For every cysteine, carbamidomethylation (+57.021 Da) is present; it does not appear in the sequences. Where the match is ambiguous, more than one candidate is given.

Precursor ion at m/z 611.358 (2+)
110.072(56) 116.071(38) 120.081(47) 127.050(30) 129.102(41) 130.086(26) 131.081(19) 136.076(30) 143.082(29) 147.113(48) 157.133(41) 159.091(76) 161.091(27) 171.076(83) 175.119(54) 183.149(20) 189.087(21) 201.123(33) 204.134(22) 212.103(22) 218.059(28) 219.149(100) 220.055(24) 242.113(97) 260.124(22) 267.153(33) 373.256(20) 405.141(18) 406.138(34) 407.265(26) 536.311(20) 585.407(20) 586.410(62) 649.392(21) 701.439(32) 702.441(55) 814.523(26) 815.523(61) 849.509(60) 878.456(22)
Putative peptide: STAISLIEFLK [0.99]
PTMs: none
Chemical formula: C57H96N12O17
Explained intensity: 35%
Bond coverage: 7 of 10
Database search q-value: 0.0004
Measured neutral mass: 1220.701 Da
Termini: one end was not made by the enzyme
Order taken from the database: S1-T2, S5-L6, F9-L10
Peak identities: immonium F (120.081), y1-H2O+ (129.102), y1-NH3+ (130.086), y1+ (147.113), a2+ (161.091), b2-H2O+ (171.076), b2+ (189.087), b3-H2O+ (242.113), b3+ (260.124), y3+ (407.265), y4+ (536.311), y5+ (649.392), y7+ (849.509)

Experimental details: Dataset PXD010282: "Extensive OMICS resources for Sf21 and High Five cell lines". The study's record names Spodoptera frugiperda and Trichoplusia ni. Sample details: strain: Sf21; material: cells; extract: tryptic peptides, high pH reversed-phase prefractionated; method: MaxQuant Andromeda peak list, HCD FTMS. Cleavage enzyme: trypsin. Fragments with a clear isotope pattern were recalculated as singly charged ions.